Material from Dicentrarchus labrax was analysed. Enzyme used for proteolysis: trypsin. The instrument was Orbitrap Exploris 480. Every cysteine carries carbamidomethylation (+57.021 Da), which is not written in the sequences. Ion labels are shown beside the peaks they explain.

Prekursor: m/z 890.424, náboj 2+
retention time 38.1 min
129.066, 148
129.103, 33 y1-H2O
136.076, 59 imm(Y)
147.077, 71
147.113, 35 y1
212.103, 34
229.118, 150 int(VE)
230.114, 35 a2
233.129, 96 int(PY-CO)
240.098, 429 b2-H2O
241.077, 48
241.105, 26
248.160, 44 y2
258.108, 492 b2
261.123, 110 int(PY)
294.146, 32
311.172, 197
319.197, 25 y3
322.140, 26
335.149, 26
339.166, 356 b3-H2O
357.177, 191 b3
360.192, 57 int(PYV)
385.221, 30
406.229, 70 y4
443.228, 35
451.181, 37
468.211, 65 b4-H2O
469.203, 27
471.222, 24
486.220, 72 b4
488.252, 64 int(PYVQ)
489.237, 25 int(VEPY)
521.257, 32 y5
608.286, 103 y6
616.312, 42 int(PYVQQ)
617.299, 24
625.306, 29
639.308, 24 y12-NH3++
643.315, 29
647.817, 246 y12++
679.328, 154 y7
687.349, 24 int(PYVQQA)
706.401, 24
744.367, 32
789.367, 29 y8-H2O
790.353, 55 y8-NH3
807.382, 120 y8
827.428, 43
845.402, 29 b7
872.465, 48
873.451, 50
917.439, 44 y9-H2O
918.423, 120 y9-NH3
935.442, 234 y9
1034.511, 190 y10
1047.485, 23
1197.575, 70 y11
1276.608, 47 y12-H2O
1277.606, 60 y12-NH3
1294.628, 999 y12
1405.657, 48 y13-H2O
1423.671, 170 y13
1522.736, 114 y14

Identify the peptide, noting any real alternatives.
{"EQVEPYVQQASDSATK": "secure"}

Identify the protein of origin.
Apolipoprotein Eb (A0A8C4DAF8), residues 184 to 199 (other genes whose proteins hold it: 1).

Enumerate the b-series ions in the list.
b2, b3, b4 and b7.

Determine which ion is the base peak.
The peak at m/z 1294.628 comes from y12, that is, the last 12 residues (PYVQQASDSATK), charge 1+.

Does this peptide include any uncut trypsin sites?
None present.